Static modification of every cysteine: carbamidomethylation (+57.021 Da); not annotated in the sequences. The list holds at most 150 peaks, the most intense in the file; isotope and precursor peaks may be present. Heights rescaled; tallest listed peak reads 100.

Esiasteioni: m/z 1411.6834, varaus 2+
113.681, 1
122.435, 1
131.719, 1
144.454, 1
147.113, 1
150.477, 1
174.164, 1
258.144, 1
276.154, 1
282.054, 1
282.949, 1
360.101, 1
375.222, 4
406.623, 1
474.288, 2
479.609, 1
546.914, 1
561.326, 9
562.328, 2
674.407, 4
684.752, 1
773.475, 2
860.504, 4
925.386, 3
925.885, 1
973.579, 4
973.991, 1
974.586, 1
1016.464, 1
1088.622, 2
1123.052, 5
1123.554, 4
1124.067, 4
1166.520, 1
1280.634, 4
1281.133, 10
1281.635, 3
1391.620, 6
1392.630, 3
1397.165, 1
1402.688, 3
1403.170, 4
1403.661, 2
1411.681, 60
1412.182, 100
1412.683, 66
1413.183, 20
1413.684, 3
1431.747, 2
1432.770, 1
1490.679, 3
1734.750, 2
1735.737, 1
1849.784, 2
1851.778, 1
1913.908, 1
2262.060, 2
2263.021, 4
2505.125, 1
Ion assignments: 147.113 y1+ | 276.154 y2+ | 375.222 y3+ | 474.288 y4+ | 561.326 y5+ | 674.407 y6+ | 773.475 y7+ | 860.504 y8+ | 973.579 y9+ | 1088.622 y10+ | 1431.747 y13+ | 1123.052 y20++ | 1280.634 y23++ | 1391.620 b12+ | 1490.679 b13+ | 1734.750 b15+ | 1849.784 b16+ | 925.386 b16++ | 2262.060 b20+ | 258.144 y2-H2O+ | 1166.520 b21-NH3++ | 1402.688 parent-H2O++ | 1403.170 parent-NH3++ | 1411.681 parent++ | 360.101 int EDD | 562.328 y5+ iso1 | 925.885 b16++ iso1 | 974.586 y9+ iso1 | 1123.554 y20++ iso1 | 1281.133 y23++ iso1 | 1281.635 y23++ iso2 | 1392.630 b12+ iso1 | 1403.661 parent-NH3++ iso1 | 1412.182 parent++ iso1 | 1412.683 parent++ iso2 | 1413.183 parent++ iso3
Ranking:
1. FDISDNADRLEDVEDDISVISVVEK (99%)
Modifications: none | Molecular formula: C120H192N30O48 | Calculated monoisotopic mass: 2821.3505 Da | Share of listed intensity explained: 92% | Measured neutral mass: 2821.352 Da

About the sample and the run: The sample was sourced from Homo sapiens. Digested with trypsin. Peptide fragmentation: HCD.